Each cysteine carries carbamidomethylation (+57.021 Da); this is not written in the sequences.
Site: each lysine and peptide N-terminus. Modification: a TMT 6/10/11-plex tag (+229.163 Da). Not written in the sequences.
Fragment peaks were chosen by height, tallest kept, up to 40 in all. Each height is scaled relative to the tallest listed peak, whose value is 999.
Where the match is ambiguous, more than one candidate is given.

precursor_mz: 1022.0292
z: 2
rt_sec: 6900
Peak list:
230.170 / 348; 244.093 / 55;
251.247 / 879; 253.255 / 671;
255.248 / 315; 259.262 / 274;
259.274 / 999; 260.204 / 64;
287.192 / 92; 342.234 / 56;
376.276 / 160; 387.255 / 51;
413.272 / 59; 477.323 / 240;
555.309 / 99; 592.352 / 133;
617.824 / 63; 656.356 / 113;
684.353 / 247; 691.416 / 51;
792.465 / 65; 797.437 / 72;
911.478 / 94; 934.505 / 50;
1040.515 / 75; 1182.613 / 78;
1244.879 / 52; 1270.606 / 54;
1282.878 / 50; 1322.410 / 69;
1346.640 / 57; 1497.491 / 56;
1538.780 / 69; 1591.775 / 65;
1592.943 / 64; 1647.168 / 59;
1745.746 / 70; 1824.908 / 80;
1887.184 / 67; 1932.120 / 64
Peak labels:
- y(1), 376.276
- y(2), 477.323
- y(3), 592.352
- y(4), 691.416
- y(5), 792.465
- y(8), 1182.613
- y(11), 1538.780
- b(1), 287.192
- b(4)-CH4SO, 555.309
- b(5)-CH4SO, 684.353
- b(6)-CH4SO, 797.437
- b(7)-CH4SO, 911.478
- b(8)-CH4SO, 1040.515
- whole tag, 230.170
Putative peptide: GM(+15.99)ANELNEFTVDTK
ID confidence: 0.90
Calculated mass: 2042.0396 Da
Share of listed intensity explained: 29%
Bond coverage: 8 of 13
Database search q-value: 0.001
Observed mass: 2042.044 Da

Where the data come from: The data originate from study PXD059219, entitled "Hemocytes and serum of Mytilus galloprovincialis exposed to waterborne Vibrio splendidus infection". The origin of the sample is Mytilus galloprovincialis. The sample: run type: fraction series; material: hemocytes; tmt mix: 5 control and 5 Vibrio splendidus infected pools; fraction: high pH fraction 4. The protease used was trypsin. Spectra from LTQ Orbitrap Elite.